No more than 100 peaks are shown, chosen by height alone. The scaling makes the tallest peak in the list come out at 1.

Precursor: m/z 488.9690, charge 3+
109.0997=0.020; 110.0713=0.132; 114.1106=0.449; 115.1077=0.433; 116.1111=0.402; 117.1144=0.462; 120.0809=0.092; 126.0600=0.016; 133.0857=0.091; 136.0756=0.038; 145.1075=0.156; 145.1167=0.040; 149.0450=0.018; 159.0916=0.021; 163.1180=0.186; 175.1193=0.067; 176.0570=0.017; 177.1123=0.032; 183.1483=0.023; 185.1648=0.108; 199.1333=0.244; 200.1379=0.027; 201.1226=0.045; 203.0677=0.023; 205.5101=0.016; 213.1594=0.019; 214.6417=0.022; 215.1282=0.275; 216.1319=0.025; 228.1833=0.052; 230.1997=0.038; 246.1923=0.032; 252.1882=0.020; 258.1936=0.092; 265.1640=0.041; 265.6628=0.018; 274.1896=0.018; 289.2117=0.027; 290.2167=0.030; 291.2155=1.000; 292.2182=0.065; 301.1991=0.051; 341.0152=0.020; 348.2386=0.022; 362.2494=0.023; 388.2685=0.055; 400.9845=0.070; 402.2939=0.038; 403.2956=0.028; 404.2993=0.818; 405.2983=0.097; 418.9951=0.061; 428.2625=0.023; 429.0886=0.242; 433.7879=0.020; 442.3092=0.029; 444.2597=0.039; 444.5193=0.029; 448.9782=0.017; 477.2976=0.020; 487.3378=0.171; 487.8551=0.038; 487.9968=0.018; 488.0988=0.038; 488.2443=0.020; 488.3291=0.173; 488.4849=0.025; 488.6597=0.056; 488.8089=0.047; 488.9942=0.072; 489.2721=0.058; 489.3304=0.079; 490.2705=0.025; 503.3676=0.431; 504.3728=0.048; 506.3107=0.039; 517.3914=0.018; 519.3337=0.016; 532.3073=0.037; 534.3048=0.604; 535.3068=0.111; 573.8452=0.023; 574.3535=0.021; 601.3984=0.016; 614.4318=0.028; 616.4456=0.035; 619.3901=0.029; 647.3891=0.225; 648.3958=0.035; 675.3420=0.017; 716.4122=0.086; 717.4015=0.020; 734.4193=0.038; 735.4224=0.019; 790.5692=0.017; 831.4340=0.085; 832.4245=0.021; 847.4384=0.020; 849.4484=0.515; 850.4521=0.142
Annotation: 291.2155 is y1+ +K(+144.10) | 404.2993 is y2+ +I | 503.3676 is y3+ +V | 252.1882 is y3++ | 616.4456 is y4+ +I | 258.1936 is b1+ +(+144.10)-L | 534.3048 is b3+ +FE | 647.3891 is b4+ +I | 734.4193 is b5+ +S | 849.4484 is b6+ +D | 274.1896 is y1-NH3+ | 716.4122 is b5-H2O+ | 831.4340 is b6-H2O+ | 230.1997 is a1+ | 506.3107 is a3+ | 619.3901 is a4+ | 185.1648 is int(IV-CO) | 201.1226 is int(IS) | 203.0677 is int(SD) | 213.1594 is int(IV) | 120.0809 is immonium F | 114.1106 is reporter ion | 115.1077 is reporter ion | 116.1111 is reporter ion | 117.1144 is reporter ion | 292.2182 is y1+ M+1 | 504.3728 is y3+ M+1 | 535.3068 is b3+ M+1 | 648.3958 is b4+ M+1 | 735.4224 is b5+ M+1 | 850.4521 is b6+ M+1
Match: (+144.10)-LFEISDIVIK(+144.10)
Reliability: 0.99
Next best: none close
Calculated mass: 1463.8843 Da | Precursor mass error: +0.6 ppm | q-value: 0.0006 | Precursor neutral mass: 1463.885 Da | Order taken from the database: F2-E3

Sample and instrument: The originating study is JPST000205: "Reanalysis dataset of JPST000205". Sample source (organism): Homo sapiens. The proteins were cleaved with trypsin. Measured on LTQ Orbitrap Velos.